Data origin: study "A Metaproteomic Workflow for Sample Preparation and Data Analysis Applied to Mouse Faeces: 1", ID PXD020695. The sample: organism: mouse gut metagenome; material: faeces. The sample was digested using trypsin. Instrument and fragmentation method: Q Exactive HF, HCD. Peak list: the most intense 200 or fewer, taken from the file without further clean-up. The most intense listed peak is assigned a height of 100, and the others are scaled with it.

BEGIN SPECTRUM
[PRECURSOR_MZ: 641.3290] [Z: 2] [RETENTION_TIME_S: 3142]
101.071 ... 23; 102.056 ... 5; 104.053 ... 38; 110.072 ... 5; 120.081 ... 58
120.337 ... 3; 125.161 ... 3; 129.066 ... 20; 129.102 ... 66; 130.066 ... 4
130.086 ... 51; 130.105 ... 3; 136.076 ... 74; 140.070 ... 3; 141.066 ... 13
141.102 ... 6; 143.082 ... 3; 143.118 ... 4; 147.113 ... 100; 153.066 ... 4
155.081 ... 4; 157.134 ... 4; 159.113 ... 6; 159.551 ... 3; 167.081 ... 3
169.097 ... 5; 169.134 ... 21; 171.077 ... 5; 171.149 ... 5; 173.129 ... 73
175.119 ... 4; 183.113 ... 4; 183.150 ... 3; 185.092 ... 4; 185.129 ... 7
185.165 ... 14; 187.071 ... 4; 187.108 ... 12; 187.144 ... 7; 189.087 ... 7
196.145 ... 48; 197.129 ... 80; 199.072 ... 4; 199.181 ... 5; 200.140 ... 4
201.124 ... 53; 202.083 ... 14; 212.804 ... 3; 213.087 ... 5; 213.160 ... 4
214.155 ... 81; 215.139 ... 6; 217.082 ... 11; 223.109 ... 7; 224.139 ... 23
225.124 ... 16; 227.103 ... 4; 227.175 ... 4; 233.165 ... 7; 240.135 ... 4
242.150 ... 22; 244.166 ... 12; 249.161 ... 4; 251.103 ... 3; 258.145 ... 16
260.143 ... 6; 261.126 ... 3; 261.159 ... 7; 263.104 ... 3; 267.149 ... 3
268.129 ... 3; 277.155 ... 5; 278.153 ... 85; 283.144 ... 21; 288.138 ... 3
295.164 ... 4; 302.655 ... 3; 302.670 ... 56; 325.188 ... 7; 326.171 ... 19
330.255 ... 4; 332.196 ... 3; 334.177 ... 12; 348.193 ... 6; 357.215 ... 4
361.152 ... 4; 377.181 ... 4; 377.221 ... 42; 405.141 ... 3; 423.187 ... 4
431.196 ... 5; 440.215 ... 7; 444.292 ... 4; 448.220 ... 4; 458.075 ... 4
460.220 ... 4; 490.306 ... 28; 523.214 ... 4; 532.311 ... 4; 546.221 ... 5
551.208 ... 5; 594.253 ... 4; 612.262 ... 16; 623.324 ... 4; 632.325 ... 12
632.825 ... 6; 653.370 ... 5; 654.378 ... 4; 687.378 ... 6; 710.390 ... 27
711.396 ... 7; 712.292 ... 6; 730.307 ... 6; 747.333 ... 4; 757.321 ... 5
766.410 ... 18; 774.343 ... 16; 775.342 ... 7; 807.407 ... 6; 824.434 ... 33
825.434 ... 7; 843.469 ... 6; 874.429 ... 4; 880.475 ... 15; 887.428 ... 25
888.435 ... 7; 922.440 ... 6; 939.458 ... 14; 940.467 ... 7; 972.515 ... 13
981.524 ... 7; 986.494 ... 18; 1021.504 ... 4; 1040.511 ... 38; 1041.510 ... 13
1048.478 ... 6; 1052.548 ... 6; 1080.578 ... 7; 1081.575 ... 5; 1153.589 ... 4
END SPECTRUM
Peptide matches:
1) QLTDNGYLVMK: firm, 99%
Modified residues: none; Formula: C56H92N14O18S; Cleavages seen: 10 of 10; Precursor neutral mass: 1280.643 Da
Matched peaks:
  147.113 y1 +K
  278.153 y2 +M
  377.221 y3 +V
  490.306 y4 +L
  653.370 y5 +Y
  710.390 y6 +G
  824.434 y7 +N
  939.458 y8 +D
  1040.511 y9 +T
  1153.589 y10 +L
  242.150 b2 +QL
  129.102 y1-H2O
  130.086 y1-NH3
  260.143 y2-H2O
  261.126 y2-NH3
  807.407 y7-NH3
  922.440 y8-NH3
  224.139 b2-H2O
  225.124 b2-NH3
  325.188 b3-H2O
  326.171 b3-NH3
  440.215 b4-H2O
  612.262 b6-NH3
  774.343 b7-H2O
  887.428 b8-H2O
  986.494 b9-H2O
  101.071 a1
  214.155 a2
  632.325 prec-H2O++
  185.165 int. LV-CO
  187.144 int. LT-CO
  189.087 int. TD-CO
  197.129 int. LT-H2O
  199.072 int. TD-H2O
  213.160 int. LV
  215.139 int. LT
  217.082 int. TD
  249.161 int. YL-CO
  277.155 int. YL
  334.177 int. GYL
  448.220 int. NGYL
  104.053 immonium M
  136.076 immonium Y
  130.105 y1-H2O iso1
  632.825 prec-H2O++ iso1
  654.378 y5 iso1
  711.396 y6 iso1
  775.342 b7-H2O iso1
  825.434 y7 iso1
  888.435 b8-H2O iso1
  940.467 y8 iso1
  1041.510 y9 iso1